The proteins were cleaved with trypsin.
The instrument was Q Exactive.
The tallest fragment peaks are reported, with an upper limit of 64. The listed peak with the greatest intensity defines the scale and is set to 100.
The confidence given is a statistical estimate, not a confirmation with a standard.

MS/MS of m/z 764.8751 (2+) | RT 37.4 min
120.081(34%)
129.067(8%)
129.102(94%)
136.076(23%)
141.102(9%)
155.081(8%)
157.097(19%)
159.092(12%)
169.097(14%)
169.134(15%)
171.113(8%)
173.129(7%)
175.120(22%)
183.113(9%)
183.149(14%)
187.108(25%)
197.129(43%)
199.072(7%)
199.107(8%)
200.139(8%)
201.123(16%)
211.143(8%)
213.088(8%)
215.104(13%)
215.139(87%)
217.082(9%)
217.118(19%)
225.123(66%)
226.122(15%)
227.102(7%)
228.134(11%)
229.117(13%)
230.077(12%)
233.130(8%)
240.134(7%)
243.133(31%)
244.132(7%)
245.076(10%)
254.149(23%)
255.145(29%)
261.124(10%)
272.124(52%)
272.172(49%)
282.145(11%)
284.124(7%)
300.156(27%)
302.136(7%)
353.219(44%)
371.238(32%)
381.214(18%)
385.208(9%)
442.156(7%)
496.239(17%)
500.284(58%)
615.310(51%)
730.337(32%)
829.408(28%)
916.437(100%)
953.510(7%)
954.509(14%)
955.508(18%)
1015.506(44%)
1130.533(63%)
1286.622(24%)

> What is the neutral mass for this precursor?
That works out to 1527.736 Da: (m/z − 1.00728) × 2.

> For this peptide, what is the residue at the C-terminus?
R, that is, arginine.

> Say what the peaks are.
internal GV-CO 129.102
internal GV 157.097
internal VS-H2O 169.097
internal VP-CO 169.134
internal LG 171.113
y1 175.120
internal VS 187.108
internal VP 197.129
internal EV-CO 201.123
internal VD 215.104
a2 215.139
internal DE-CO 217.082
b2-H2O 225.123
internal EV 229.117
b2 243.133
internal DE 245.076
y2-NH3 255.145
internal GVD 272.124
y2 272.172
b3-H2O 282.145
internal DVS-H2O 284.124
b3 300.156
internal DVS 302.136
y3 371.238
b4-H2O 381.214
internal LGVD 385.208
b5-H2O 496.239
y4 500.284
y5 615.310
y6 730.337
y7 829.408
y8 916.437
y9 1015.506
y10 1130.533
y12 1286.622

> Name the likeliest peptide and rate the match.
ELGVDVSVDDEVPR
Estimated confidence: 0.99
Other candidates: n/a

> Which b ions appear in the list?
b2 and b3.

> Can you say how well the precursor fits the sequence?
Theoretical m/z = 764.8781, thus error = -3.9 ppm.

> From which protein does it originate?
ferroxidase (AA0117_g9637, A0A177E0S7, Alternaria alternata), residues 187 to 200.

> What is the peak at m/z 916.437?
Assignment for m/z 916.437: y8, i.e. the last 8 residues (SVDDEVPR), charge 1+.